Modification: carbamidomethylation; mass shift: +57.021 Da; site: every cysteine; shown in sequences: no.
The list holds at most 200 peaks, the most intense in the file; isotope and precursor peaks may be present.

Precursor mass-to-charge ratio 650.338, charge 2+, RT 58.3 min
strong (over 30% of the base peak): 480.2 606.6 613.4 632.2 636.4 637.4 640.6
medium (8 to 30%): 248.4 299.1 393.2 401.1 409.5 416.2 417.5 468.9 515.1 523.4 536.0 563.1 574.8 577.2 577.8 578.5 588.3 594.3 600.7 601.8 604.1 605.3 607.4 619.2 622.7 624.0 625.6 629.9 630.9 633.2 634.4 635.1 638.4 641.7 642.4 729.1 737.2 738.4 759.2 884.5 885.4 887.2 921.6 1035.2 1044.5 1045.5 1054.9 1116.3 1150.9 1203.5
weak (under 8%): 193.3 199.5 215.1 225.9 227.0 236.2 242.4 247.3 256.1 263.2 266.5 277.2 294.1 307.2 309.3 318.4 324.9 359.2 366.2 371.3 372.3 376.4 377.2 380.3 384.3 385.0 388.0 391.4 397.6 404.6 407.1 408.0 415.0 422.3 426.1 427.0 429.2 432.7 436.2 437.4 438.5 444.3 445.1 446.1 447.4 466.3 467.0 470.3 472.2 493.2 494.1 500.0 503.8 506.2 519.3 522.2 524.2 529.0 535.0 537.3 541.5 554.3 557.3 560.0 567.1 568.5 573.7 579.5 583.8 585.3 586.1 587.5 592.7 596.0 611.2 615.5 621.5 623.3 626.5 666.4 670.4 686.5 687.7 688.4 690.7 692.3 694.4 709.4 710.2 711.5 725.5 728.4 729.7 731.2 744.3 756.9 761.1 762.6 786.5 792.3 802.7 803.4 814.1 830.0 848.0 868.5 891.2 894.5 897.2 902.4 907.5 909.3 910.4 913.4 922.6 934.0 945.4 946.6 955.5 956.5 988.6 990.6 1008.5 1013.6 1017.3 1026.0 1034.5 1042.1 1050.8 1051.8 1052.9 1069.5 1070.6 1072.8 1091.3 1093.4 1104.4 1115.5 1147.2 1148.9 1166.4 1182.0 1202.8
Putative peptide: SPACFTLQELK[Label:13C(6)], probability 99%
PTMs: a heavy SILAC label on K11
Elemental formula: C51[13C]6H92N14O18S
Bonds covered: 7 of 10
From protein: Ran GTPase-activating protein 1 (Rangap1, P46061)
Position in protein: 138-148
Species: Mus musculus
Precursor neutral mass: 1298.661 Da
Peak assignments: y(5) 636.4 | y(10)++ 606.6 | y(7) 884.5 | y(4) 523.4 | b(7)-H2O 759.2 | y(8) 1044.5 | y(7) 13C 885.4 | b(5) 563.1 | b(4) 416.2 | b(9) 1034.5 | b(3) 256.1 | y(4) 13C 524.2

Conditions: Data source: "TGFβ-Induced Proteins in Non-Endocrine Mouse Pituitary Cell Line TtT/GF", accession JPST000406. The analysed material came from Mus musculus. Sample details: strain: TtT/GF; material: cultured cells; silac mix: vehicle (light) and TGFβ (heavy); fraction: fraction 10. Protease used: trypsin. Analysis was carried out on LTQ Orbitrap. Low-resolution MS/MS; allow 0.5 m/z on fragment masses.